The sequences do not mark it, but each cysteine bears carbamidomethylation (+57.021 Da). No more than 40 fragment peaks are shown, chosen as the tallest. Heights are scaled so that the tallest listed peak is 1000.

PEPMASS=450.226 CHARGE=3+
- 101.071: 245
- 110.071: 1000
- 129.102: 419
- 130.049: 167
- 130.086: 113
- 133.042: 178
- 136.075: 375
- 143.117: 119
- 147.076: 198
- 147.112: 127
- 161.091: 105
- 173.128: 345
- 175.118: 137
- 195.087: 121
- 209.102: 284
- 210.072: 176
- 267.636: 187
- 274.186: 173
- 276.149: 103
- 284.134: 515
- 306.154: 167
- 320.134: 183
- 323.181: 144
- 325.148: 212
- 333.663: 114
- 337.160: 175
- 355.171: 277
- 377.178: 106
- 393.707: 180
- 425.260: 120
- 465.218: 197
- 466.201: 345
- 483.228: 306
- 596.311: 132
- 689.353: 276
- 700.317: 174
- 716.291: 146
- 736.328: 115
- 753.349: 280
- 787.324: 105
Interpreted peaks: 147.076 (y1), 284.134 (y2), 355.171 (y3), 483.228 (y4), 596.311 (y5), 323.181 (b3), 276.149 (b5++), 333.663 (b6++), 753.349 (b7), 377.178 (b7++), 130.049 (y1-NH3), 337.160 (y3-H2O), 465.218 (y4-H2O), 466.201 (y4-NH3), 306.154 (b3-NH3), 267.636 (b5-NH3++), 325.148 (b6-NH3++), 736.328 (b7-NH3), 195.087 (internal GH), 209.102 (internal AH), 101.071 (immonium Q), 110.071 (immonium H)
Best hit: KGHLDDSLQAHQ (99%)
Modified residues: none | Elemental formula: C56H89N19O20 | Monoisotopic mass: 1347.6531 Da | Matched intensity: 61% | Bond coverage: 8 of 11 | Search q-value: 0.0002 | Protein match: Spectrin alpha chain, non-erythrocytic 1-like (LOC116308157, A0A6P8J9G7) | Termini: one end was not made by the enzyme

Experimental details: The sample was obtained from Actinia fragacea. The protease used was trypsin. Measured on Q Exactive HF.